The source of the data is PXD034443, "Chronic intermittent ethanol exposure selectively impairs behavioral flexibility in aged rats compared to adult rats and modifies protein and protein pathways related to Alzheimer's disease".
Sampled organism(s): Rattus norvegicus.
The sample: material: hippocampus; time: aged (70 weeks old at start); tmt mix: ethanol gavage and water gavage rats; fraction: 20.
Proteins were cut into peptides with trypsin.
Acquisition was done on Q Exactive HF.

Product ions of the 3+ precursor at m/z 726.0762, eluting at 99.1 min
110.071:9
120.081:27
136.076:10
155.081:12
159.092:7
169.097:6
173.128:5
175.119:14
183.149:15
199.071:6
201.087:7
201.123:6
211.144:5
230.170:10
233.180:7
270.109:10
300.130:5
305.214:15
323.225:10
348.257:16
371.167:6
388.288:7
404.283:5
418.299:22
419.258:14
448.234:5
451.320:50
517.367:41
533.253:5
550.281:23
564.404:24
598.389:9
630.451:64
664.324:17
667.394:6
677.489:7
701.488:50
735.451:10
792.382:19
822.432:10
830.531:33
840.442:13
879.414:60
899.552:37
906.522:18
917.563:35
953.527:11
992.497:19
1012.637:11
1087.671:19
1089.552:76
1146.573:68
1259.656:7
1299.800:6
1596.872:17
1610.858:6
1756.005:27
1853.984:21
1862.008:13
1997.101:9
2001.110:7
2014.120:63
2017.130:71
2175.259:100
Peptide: [+304.2071]-LVLAESLGPLSQNPFMR
Probability: 0.99
Chemical formula: C92[13C]7H163N23[15N]2O27S; Monoisotopic mass: 2175.2047 Da; Mass error: +1.0 ppm; Intensity explained: 53%; Backbone bonds with an ion: 14 of 16; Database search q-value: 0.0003; Protein's organism: Rattus norvegicus; Neutral mass: 2175.207 Da; Residues the ladder does not order: P14-M16
Labelled peaks:
110.071:9 unknown
120.081:27 imm. F
136.076:10 unknown
155.081:12 internal GP
159.092:7 unknown
169.097:6 unknown
173.128:5 internal SL-CO
175.119:14 y1
183.149:15 internal PL-CO
199.071:6 unknown
201.087:7 internal AE
201.123:6 internal SL
211.144:5 internal PL
230.170:10 unknown
233.180:7 unknown
270.109:10 unknown
300.130:5 unknown
305.214:15 whole tag
323.225:10 unknown
348.257:16 unknown
371.167:6 unknown
388.288:7 unknown
404.283:5 unknown
418.299:22 b1
419.258:14 unknown
448.234:5 unknown
451.320:50 unknown
517.367:41 b2
533.253:5 y4-NH3
550.281:23 y4
564.404:24 unknown
598.389:9 unknown
630.451:64 b3
664.324:17 y5
667.394:6 unknown
677.489:7 unknown
701.488:50 b4
735.451:10 unknown
792.382:19 y6
822.432:10 unknown
830.531:33 b5
840.442:13 unknown
879.414:60 y7
899.552:37 b6-H2O
906.522:18 unknown
917.563:35 b6
953.527:11 unknown
992.497:19 y8
1012.637:11 b7-H2O
1087.671:19 b8
1089.552:76 y9
1146.573:68 y10
1259.656:7 y11
1299.800:6 unknown
1596.872:17 unknown
1610.858:6 unknown
1756.005:27 unknown
1853.984:21 unknown
1862.008:13 unknown
1997.101:9 unknown
2001.110:7 unknown
2014.120:63 unknown
2017.130:71 unknown
2175.259:100 unknown